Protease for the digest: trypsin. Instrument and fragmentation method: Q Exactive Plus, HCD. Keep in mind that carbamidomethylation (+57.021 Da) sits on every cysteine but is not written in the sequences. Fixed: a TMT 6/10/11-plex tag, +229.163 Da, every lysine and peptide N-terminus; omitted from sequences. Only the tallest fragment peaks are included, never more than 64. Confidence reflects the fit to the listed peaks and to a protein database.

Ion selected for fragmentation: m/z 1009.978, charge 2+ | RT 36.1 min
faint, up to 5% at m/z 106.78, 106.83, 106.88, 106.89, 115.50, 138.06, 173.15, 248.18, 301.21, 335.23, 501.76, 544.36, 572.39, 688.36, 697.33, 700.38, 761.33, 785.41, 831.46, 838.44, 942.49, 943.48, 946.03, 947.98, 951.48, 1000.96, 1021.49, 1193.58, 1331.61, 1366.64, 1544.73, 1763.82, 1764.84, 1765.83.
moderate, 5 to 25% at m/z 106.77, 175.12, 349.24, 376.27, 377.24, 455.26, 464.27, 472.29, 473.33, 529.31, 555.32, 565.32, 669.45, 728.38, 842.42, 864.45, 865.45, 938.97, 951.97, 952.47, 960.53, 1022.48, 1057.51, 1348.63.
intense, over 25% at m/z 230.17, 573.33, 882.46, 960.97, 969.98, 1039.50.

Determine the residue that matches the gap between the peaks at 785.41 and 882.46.
The spacing of 97.05 matches proline (P), whose residue mass is 97.05.

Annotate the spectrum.
y1 = 175.12; y4 = 472.29; y5 = 573.33; y6 = 688.36; y7 = 785.41; y8 = 882.46; b1 = 377.24; b2 = 464.27; b3 = 565.32; b4 = 728.38; b5 = 842.42; y4-NH3 = 455.26; y5-H2O = 555.32; y8-H2O = 864.45; y8-NH3 = 865.45; y9-H3PO4 = 951.48; y11-H3PO4 = 1193.58; y14-H3PO4 = 1544.73; b6-H2O = 952.47; b7-H3PO4 = 1039.50; b10-H3PO4 = 1348.63; a1 = 349.24; a4 = 700.38; p-H3PO4++ = 960.97; p-H2O++ = 1000.96; cleaved tag = 230.17

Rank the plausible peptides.
* FSTYNQS(ph)PPDTPSLR, 0.99

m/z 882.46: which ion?
It is y8 at m/z 882.46: the last 8 residues (PPDTPSLR), charge 1+.

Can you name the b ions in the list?
b1, b2, b3, b4 and b5.